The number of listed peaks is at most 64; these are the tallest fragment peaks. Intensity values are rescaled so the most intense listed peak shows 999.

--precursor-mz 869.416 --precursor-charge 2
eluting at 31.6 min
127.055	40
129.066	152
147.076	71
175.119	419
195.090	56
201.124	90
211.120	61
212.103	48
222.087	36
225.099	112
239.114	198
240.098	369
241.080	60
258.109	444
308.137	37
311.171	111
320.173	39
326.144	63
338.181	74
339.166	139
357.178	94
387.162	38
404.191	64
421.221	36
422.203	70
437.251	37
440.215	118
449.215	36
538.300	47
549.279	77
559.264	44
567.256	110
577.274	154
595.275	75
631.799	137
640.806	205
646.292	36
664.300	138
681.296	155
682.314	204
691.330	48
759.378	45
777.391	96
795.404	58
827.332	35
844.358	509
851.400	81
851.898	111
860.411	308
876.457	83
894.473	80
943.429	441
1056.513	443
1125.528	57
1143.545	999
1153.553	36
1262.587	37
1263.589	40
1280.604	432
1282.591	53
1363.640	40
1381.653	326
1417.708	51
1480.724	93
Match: EQVTHSLVYNYNDR - 99%
Modified residues: none | Formula: C75H112N22O26 | Theoretical neutral mass: 1736.8118 Da | Bond coverage: 11 of 13 | Protein match: Large ribosomal subunit protein bL20 (rplT, A0ABY6I2H7) | Residues: 37-50 | Taxon: Streptomyces peucetius | Stretches of unproven order: E1-Q2, N12-D13
Annotation: 1143.545: y9, 844.358: y6, 258.109: b2, 1056.513: y8, 943.429: y7, 1280.604: y10, 175.119: y1, 240.098: b2-H2O, 1381.653: y11, 860.411: p-H2O++, 640.806: y10++, 682.314: b6, 239.114: internal TH, 681.296: y5, 577.274: b5-H2O, 339.166: b3-H2O, 664.300: b6-H2O, 631.799: y10-H2O++, 440.215: b4-H2O, 225.099: internal HS, 567.256: y4, 777.391: b7-H2O, 357.178: b3, 1480.724: y12, 201.124: internal VT, 876.457: b8-H2O, 894.473: b8, 338.181: internal VTH, 404.191: y3, 326.144: internal THS, 211.120: internal TH-CO, 241.080: b2-NH3, 795.404: b7, 1125.528: y9-H2O, 691.330: y11++, 1263.589: y10-NH3, 1363.640: y11-H2O, 320.173: internal VTH-H2O, 387.162: y3-NH3, 1262.587: y10-H2O, 437.251: internal HSLV, 308.137: internal THS-H2O, 827.332: y6-NH3

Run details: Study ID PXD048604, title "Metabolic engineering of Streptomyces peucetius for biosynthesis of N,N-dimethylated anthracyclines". In terms of species, the sample is from Streptomyces peucetius subsp. caesius. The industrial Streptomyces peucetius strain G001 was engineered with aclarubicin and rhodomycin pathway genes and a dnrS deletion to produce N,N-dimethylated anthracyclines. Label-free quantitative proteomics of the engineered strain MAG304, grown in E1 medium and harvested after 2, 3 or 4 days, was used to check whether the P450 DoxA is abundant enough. enzyme=trypsin. Fragment spectra were generated by HCD and measured on Q Exactive HF.